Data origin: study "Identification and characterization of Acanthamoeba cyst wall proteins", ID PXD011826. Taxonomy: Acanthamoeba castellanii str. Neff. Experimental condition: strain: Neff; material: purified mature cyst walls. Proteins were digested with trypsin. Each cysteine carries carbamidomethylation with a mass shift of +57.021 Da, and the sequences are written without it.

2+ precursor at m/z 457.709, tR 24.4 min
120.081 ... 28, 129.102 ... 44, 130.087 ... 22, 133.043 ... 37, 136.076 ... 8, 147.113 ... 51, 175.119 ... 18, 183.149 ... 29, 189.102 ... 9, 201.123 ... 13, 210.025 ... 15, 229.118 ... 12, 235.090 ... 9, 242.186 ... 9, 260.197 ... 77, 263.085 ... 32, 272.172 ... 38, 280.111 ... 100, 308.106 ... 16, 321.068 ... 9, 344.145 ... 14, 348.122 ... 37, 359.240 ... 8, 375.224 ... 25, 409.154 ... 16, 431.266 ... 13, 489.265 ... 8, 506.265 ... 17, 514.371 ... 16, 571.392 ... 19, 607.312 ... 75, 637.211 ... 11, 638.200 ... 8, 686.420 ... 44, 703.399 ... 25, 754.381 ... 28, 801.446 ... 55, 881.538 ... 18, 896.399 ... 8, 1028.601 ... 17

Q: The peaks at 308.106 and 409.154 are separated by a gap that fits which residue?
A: Difference 101.048, in line with threonine (T) (residue mass 101.048).

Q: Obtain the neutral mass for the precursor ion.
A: 913.403 Da = 2 × (m/z − 1.00728).

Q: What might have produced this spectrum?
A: CFTMDLK
ID confidence: very strong, 99%

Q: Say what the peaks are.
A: imm(F) 120.081, y1-H2O 129.102, y1-NH3 130.087, a1 133.043, y1 147.113, DL-CO internal 201.123, DL internal 229.118, y2-H2O 242.186, y2 260.197, a2 280.111, b2 308.106, TMD internal 348.122, y3 375.224, b3 409.154, y4 506.265, y5 607.312, b5-H2O 637.211, y6 754.381

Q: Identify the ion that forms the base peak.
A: You are looking at a2 at m/z 280.111, which corresponds to the first 2 residues (CF), charge 1+, minus CO.

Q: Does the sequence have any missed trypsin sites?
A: None were missed.

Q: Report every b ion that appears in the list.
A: b2 and b3.

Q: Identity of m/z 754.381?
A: The annotation at m/z 754.381 is y6, which stands for the last 6 residues (FTMDLK), charge 1+.